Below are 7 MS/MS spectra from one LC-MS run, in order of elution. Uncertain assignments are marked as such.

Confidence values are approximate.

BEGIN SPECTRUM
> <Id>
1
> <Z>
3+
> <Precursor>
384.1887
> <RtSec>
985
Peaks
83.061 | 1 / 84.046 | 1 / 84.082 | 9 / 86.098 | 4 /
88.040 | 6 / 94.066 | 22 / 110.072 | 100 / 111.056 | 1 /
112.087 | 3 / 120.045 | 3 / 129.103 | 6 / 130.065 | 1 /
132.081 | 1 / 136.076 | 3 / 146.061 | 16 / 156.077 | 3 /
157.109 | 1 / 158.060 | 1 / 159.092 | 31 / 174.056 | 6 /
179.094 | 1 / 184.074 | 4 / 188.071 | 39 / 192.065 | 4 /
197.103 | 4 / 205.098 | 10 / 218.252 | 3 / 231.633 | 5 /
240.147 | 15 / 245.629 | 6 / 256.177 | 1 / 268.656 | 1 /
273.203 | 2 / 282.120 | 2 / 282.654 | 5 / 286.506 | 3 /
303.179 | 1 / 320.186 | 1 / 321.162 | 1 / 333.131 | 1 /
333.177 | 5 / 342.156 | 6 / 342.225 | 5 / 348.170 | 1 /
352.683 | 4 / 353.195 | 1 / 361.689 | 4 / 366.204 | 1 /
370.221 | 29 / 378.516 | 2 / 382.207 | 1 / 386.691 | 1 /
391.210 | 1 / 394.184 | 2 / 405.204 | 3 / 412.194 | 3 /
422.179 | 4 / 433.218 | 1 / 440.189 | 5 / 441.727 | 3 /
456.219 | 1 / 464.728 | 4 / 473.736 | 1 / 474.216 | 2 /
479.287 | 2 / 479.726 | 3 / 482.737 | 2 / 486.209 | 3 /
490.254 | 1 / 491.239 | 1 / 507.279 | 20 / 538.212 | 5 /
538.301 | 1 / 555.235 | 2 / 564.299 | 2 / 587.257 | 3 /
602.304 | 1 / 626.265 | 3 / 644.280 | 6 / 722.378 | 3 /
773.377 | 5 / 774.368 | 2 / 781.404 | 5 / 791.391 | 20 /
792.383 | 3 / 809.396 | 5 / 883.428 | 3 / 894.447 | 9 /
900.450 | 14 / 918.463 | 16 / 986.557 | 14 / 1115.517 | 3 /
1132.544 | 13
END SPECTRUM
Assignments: none
Top hit: unknown

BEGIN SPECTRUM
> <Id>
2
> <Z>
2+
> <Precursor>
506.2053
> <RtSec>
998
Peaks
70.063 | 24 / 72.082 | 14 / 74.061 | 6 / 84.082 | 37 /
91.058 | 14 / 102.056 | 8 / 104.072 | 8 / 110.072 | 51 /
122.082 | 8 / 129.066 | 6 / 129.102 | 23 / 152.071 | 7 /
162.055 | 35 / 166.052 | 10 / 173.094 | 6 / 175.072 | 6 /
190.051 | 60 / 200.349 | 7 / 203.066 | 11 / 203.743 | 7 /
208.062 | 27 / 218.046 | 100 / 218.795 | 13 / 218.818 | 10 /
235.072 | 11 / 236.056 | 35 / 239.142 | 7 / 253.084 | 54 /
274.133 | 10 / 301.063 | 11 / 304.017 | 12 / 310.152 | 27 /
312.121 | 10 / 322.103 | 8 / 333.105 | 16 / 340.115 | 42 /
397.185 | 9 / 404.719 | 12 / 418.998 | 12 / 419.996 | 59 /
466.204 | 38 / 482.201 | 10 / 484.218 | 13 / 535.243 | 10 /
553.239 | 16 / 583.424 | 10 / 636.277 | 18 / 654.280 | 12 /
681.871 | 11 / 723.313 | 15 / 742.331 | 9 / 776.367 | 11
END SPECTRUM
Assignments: none
Top hit: unidentified

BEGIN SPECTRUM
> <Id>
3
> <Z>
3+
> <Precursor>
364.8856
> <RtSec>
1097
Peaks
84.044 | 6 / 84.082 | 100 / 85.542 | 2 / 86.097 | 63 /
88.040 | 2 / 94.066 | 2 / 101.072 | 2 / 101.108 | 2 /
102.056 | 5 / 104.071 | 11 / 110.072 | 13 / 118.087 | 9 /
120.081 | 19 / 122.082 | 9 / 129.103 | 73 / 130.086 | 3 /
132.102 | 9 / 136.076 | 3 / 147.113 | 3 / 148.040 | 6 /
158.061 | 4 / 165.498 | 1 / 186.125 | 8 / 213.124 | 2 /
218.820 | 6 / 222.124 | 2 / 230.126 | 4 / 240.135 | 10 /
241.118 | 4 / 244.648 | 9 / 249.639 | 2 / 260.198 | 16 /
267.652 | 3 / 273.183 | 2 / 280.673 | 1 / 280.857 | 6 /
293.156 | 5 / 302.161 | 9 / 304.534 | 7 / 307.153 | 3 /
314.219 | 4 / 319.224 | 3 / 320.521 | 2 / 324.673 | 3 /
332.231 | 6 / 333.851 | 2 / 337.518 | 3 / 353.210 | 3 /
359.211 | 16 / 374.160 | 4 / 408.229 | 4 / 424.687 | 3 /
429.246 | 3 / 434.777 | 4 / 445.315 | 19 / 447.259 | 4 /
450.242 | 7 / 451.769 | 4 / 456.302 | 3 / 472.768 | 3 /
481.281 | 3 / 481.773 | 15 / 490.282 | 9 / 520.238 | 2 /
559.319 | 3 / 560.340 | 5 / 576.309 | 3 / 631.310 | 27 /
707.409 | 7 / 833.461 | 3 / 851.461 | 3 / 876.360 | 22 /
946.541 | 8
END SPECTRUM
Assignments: none
Top hit: none found

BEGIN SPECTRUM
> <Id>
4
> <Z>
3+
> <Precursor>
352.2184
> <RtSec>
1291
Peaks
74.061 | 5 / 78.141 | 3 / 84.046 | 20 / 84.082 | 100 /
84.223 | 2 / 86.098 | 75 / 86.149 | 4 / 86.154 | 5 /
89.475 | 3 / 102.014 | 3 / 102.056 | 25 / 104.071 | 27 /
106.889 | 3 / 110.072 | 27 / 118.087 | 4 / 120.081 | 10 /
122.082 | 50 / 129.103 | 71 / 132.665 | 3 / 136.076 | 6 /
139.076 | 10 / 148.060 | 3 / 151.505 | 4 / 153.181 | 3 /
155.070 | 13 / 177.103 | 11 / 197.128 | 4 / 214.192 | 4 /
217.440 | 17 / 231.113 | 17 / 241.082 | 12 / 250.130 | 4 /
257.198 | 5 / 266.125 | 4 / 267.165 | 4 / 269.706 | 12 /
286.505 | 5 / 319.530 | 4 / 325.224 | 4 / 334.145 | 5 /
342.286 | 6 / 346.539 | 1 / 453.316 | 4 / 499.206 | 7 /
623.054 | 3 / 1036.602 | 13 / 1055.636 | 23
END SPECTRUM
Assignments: none
Top hit: no reliable match

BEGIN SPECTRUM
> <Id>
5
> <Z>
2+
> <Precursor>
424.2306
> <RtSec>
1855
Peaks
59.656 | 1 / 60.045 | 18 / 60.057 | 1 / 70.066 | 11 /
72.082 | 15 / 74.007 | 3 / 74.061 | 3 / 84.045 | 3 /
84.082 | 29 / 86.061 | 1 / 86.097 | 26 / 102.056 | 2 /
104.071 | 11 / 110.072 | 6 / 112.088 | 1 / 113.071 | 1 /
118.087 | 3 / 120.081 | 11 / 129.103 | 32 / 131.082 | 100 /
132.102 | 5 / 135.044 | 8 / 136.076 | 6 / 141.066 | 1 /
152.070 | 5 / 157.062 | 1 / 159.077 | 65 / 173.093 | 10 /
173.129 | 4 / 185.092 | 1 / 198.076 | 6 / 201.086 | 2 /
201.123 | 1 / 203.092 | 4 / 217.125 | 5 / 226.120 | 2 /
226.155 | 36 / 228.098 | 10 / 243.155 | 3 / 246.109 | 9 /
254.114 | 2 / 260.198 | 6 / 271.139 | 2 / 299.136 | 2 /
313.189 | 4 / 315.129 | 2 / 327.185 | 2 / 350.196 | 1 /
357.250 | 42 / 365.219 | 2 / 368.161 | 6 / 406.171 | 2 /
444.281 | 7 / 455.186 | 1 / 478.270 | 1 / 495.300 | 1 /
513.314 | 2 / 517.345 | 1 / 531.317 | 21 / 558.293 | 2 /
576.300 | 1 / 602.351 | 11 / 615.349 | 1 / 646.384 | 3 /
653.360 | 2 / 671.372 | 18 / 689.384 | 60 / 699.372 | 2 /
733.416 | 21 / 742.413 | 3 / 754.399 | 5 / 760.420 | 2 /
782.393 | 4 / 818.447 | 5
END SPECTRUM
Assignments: a1 60.045 | P immonium 70.066 | K-NH3 immonium 84.082 | L/I immonium 86.097 | a2 131.082 | y1 132.102 | b2-H2O 141.066 | b2 159.077 | internal SP 185.092 | internal PK 226.155 | b3-H2O 228.098 | b3 246.109 | y2 260.198 | b4-H2O 299.136 | internal SPK 313.189 | y3 357.250 | y4 444.281 | y5 531.317 | y6 602.351 | y7-H2O 671.372 | y7 689.384 | y8-H2O 742.413 | y8 760.420
Top hit: SASASSPKL, probability 99%
Modified residues: none
Molecular formula: C35H62N10O14
Intensity explained: 69%

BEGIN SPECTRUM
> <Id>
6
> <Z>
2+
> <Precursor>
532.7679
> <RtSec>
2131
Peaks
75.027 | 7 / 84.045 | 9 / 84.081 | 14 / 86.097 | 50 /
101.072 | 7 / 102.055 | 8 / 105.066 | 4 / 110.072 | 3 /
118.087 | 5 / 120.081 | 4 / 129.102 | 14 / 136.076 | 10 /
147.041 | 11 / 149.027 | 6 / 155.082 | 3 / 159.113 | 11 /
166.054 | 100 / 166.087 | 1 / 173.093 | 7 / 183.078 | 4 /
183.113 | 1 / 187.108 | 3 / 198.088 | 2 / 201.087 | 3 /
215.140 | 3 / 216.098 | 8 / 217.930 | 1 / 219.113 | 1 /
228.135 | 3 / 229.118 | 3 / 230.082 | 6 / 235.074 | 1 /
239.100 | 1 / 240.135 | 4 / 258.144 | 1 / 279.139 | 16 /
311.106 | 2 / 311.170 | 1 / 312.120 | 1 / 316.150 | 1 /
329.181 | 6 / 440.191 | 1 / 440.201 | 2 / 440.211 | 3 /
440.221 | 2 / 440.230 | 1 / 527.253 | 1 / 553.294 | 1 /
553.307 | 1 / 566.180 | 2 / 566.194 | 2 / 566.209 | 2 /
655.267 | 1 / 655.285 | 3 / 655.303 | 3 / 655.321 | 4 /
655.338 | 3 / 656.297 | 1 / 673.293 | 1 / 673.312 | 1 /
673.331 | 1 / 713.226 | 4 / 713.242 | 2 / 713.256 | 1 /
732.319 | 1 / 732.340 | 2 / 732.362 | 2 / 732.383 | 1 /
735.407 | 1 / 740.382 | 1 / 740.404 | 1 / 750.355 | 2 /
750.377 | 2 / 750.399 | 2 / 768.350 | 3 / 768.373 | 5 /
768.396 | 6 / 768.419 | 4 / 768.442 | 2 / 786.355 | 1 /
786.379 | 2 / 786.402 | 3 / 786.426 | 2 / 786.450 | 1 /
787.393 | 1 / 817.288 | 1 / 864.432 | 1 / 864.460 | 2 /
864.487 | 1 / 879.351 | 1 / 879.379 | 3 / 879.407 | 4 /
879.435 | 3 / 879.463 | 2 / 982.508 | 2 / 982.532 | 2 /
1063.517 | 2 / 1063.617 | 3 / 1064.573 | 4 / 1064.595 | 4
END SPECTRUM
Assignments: E-H2O immonium 84.045 | K-NH3 immonium 84.081 | L/I immonium 86.097 | Q immonium 101.072 | a1 102.055 | y1 166.054 | a2 173.093 | b2-H2O 183.078 | internal SQ-H2O 198.088 | b2 201.087 | y2-CH4SO 215.140 | internal SQ 216.098 | internal EK-H2O 240.135 | internal EK 258.144 | y2 279.139 | internal AEK-H2O 311.170 | b3-H2O 312.120 | internal AEK 329.181 | b4-H2O 440.211 | b5-H2O 527.253 | b6-H2O 655.303 | b6-NH3 656.297 | b6 673.312 | y6 735.407 | b7-H2O 768.396 | b7 786.402 | y7 864.460
Top hit: EAEKSQLIM(ox), probability 65%

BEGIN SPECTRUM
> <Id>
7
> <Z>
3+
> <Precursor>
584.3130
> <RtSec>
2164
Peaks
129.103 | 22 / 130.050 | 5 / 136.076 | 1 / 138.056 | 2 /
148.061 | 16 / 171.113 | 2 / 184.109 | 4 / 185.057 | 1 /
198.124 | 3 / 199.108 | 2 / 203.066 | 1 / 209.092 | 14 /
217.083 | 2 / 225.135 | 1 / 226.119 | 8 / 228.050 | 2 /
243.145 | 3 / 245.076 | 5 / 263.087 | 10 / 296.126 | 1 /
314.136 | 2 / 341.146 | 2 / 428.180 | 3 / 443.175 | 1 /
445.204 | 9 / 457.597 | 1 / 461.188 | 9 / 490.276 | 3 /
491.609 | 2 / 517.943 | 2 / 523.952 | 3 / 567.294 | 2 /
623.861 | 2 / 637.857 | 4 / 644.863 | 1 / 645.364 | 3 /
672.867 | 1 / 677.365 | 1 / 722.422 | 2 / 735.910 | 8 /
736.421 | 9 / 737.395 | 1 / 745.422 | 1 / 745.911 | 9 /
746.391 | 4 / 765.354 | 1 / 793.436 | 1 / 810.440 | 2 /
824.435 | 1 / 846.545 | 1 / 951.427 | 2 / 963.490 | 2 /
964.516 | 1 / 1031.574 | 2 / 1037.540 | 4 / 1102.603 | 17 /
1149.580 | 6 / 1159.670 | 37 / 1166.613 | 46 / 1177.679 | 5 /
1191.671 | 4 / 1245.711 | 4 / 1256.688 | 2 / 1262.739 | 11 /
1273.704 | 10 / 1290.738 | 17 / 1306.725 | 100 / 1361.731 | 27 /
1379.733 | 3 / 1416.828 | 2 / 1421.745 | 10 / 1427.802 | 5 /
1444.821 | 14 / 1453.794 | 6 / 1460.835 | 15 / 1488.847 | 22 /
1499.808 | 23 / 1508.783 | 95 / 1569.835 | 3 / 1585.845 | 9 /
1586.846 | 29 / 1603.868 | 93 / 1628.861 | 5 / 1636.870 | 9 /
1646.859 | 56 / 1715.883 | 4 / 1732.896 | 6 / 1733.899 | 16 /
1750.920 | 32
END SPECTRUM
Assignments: y1-H2O 130.050 | y1 148.061 | internal AV 171.113 | internal SD-H2O 185.057 | internal PT 199.108 | internal SD 203.066 | internal TD 217.083 | b2-H2O 225.135 | b2-NH3 226.119 | b2 243.145 | y2-H2O 245.076 | y2 263.087 | internal PTD-H2O 296.126 | internal PTD 314.136 | b4-NH3 428.180 | y4-H2O 443.175 | b4 445.204 | y4 461.188 | y11-H2O++ 644.863 | b14-H2O++ 793.436 | y9 1037.540 | b10 1191.671 | a11 1262.739 | b11-NH3 1273.704 | b11 1290.738 | y11 1306.725 | y12 1421.745 | b13 1488.847 | y13 1508.783 | b14-H2O 1585.845 | b14-NH3 1586.846 | b14 1603.868 | y14 1636.870 | p 1750.920
Top hit: NKSDLRHLRAVPTDE, probability 99%
Modified residues: none
Molecular formula: C73H123N25O25
Intensity explained: 56%

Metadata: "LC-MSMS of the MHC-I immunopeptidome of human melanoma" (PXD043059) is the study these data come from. The specimen is from Homo sapiens. The sample: extract: MHC class I immunoprecipitated peptides. No protease was added before measurement. The instrument used was orbitrap.